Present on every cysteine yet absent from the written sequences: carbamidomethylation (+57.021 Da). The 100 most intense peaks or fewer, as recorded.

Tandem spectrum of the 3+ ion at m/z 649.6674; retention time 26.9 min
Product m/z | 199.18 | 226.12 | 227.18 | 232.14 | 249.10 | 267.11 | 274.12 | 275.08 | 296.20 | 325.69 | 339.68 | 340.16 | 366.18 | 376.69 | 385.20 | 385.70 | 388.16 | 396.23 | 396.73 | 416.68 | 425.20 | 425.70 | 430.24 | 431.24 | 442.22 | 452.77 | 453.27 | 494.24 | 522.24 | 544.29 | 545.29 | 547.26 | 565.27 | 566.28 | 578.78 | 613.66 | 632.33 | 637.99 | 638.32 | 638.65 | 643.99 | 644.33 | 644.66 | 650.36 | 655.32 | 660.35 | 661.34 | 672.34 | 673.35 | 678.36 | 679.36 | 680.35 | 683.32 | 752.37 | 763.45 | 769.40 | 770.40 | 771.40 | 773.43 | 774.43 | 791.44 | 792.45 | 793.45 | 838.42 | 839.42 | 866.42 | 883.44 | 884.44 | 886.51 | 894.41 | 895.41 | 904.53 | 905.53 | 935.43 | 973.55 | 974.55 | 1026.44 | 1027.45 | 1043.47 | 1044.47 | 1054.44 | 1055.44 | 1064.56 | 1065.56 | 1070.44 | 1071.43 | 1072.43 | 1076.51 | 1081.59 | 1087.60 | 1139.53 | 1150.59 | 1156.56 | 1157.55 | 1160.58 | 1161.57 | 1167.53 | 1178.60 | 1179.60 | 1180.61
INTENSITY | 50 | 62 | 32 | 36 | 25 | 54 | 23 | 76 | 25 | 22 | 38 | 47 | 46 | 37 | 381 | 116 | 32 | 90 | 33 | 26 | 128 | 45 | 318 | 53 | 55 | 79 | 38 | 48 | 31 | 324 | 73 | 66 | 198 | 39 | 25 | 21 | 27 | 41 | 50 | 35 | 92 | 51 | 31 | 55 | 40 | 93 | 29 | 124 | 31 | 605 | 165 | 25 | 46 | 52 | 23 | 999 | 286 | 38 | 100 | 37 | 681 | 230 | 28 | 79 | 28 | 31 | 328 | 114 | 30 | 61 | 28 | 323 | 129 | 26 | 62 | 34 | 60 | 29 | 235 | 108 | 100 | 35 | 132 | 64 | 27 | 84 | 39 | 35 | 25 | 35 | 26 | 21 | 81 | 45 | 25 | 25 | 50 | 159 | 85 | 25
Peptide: EHVQAIILCNPQNPTGR - 0.99
Modifications: only the fixed ones | Molecular formula: C82H135N27O26S | Mass error: +0.6 ppm | Intensity explained: 86% | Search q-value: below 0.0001 | Source protein: cysteine-S-conjugate beta-lyase (patB, A0A0D8FX10) | Protein positions: 161-177 | Organism: Ferrimicrobium acidiphilum | Measured neutral mass: 1945.980 Da | Residues whose order the peaks leave open: E1-H2, P14-T15, G16-R17
Identified fragments:
199.18 → II-28 internal
226.12 → PQ internal
227.18 → II internal
232.14 → y2
249.10 → b2-18
267.11 → b2
274.12 → LC internal
275.08 → CN internal
339.68 → b6^2
340.16 → NPQ internal
366.18 → b3
376.69 → y7-17^2
385.20 → y7^2
385.70 → y7^2 13C
388.16 → LCN internal
396.23 → b7^2
396.73 → b7^2 13C
430.24 → y4
431.24 → y4 13C
442.22 → y8^2
452.77 → b8^2
453.27 → b8^2 13C
494.24 → b4
522.24 → y9^2
544.29 → y5
545.29 → y5 13C
547.26 → b5-18
565.27 → b5
566.28 → b5 13C
578.78 → y10^2
643.99 → precursor-17^3
644.33 → precursor-17^3 13C
644.66 → precursor-17^3 13C2
655.32 → y6-17
660.35 → b6-18
672.34 → y6
673.35 → y6 13C
678.36 → b6
679.36 → b6 13C
752.37 → y7-17
763.45 → a7
769.40 → y7
770.40 → y7 13C
771.40 → y7 13C2
773.43 → b7-18
774.43 → b7-18 13C
791.44 → b7
792.45 → b7 13C
793.45 → b7 13C2
866.42 → y8-17
883.44 → y8
884.44 → y8 13C
886.51 → b8-18
904.53 → b8
905.53 → b8 13C
1026.44 → y9-17
1027.45 → y9-17 13C
1043.47 → y9
1044.47 → y9 13C
1064.56 → b9
1065.56 → b9 13C
1139.53 → y10-17
1156.56 → y10
1157.55 → y10 13C
1160.58 → b10-18
1161.57 → b10-17
1178.60 → b10
1179.60 → b10 13C
1180.61 → b10 13C2

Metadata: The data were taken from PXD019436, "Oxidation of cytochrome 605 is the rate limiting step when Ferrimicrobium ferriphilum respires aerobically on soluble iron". Sample organism: Ferrimicrobium acidiphilum DSM 19497. Recorded for this sample: strain: DSM 19497; material: cells. Digestion protease: trypsin. Precursors were fragmented using HCD; instrument: Orbitrap Fusion.